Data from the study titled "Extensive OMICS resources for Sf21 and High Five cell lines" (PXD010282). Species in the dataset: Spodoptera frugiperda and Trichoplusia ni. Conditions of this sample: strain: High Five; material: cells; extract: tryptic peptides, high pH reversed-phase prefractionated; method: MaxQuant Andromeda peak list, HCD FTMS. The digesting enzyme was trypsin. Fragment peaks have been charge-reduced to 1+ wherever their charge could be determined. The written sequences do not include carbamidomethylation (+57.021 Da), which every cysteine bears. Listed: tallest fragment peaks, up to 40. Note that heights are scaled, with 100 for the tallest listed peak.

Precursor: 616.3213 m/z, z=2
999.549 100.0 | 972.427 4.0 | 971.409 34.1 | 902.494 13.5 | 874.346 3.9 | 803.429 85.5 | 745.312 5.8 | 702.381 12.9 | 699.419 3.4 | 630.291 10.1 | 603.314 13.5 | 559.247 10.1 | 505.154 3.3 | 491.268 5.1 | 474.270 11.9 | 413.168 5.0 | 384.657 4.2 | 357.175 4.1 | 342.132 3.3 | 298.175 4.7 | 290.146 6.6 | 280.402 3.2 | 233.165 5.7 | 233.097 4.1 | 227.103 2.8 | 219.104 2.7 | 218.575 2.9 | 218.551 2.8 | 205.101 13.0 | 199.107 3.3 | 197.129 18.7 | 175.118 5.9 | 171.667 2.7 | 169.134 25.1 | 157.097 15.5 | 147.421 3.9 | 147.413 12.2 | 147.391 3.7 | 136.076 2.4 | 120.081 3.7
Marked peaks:
ion	m/z
y1 +R	175.118
y4 +TPT	474.270
y5 +E	603.314
y6 +V	702.381
y7 +T	803.429
y8 +V	902.494
y9 +P	999.549
b2 +TM	233.097
y9-H2O(2+)	491.268
a2	205.101
int(PV-CO)	169.134
int(PV)	197.129
int(TP)	199.107
int(PVT)	298.175
Candidate: TMPVTVETPTR
Certainty: 0.99
Could also be: n/a
Modifications: none; Calculated mass: 1230.6278 Da; Intensity explained: 66%; Bond coverage: 7 of 10; From protein: Uncharacterized protein LOC113492901 isoform X1 (LOC113492901, A0A7E5VDS4); Residues: 965-975; Protein's organism: Trichoplusia ni